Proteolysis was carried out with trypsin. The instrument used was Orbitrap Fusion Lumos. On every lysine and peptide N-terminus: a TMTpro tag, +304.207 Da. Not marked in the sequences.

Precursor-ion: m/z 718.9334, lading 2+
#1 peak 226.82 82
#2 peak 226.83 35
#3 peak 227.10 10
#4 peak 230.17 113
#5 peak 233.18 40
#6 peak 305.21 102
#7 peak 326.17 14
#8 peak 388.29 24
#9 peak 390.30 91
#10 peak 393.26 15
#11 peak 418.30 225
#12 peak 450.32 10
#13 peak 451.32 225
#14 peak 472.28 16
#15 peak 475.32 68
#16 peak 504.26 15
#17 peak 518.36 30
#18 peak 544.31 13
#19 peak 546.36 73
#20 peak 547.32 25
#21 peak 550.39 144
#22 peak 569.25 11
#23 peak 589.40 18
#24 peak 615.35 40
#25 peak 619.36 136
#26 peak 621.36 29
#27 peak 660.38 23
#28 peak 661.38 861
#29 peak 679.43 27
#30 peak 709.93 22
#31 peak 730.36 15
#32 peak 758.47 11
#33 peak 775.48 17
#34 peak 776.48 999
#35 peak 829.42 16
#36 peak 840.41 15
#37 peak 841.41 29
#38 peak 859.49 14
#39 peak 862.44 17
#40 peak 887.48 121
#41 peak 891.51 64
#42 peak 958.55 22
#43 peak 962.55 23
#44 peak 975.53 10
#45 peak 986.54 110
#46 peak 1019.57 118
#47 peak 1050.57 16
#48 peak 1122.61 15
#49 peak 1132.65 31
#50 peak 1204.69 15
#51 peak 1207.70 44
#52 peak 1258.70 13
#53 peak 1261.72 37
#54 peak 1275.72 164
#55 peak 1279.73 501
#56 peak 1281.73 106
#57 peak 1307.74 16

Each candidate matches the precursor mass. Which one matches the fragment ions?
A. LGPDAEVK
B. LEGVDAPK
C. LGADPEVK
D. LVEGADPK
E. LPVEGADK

Choice C (LGADPEVK).

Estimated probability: 0.99
Annotation:
776.48 y_4
661.38 b_4
451.32 y_1
418.30 b_1
550.39 y_2
887.48 b_6
1019.57 y_7
986.54 b_7
305.21 tag ion
390.30 a_1
546.36 b_3
475.32 b_2
891.51 y_5
518.36 a_3
679.43 y_3
962.55 y_6
709.93 p-H2O++
958.55 a_7
859.49 a_6
326.17 int(PEV)
758.47 y_4-H2O
227.10 int(PE)